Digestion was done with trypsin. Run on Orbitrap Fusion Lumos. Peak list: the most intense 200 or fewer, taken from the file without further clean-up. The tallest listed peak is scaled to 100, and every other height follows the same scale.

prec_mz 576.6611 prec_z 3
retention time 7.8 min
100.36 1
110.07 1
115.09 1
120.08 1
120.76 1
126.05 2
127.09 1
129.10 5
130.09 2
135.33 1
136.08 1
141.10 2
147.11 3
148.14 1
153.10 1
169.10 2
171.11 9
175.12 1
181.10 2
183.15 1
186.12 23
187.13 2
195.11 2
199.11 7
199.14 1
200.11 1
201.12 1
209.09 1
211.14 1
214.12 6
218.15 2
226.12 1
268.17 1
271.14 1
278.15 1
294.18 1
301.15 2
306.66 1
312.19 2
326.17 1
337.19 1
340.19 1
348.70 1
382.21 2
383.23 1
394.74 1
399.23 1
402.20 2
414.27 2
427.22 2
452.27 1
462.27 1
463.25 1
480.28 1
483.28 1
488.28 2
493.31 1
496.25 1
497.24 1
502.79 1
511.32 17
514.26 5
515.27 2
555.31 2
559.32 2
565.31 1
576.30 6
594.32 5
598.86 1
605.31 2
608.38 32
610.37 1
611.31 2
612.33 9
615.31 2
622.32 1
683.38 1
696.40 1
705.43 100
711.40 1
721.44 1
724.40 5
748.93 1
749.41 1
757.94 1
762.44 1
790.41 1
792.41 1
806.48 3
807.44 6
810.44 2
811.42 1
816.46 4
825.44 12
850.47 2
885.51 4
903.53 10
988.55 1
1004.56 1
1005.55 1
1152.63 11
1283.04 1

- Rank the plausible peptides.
  NVGKDPLTPTPPPPVAK - almost certain, 99%

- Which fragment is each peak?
  y1-H2O	129.10
y1-NH3	130.09
y1	147.11
VA internal	171.11
TP-H2O internal	181.10
PL-CO internal	183.15
a2	186.12
a2 iso1	187.13
PP internal	195.11
TP internal	199.11
TP internal iso1	200.11
y2-NH3	201.12
PL internal	211.14
b2	214.12
y2	218.15
PVA internal	268.17
b3	271.14
GKD internal	301.15
PLT internal	312.19
DPL internal	326.17
b4-NH3	382.21
y4	414.27
DPLT internal	427.22
y9(2+)	452.27
PPPVA internal	462.27
PPPPV internal	488.28
b5-H2O	496.25
b5-NH3	497.24
y10(2+)	502.79
y5	511.32
b5	514.26
PPPPVA internal	559.32
y12-H2O(2+)	598.86
y6	608.38
b6	611.31
a7	696.40
y7	705.43
b7	724.40
y15-H2O(2+)	748.93
y15-NH3(2+)	749.41
y8	806.48
b8-H2O	807.44
b8	825.44
y9-H2O	885.51
y9	903.53

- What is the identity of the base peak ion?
  m/z 705.43: y7, the last 7 residues (PPPPVAK), charge 1+.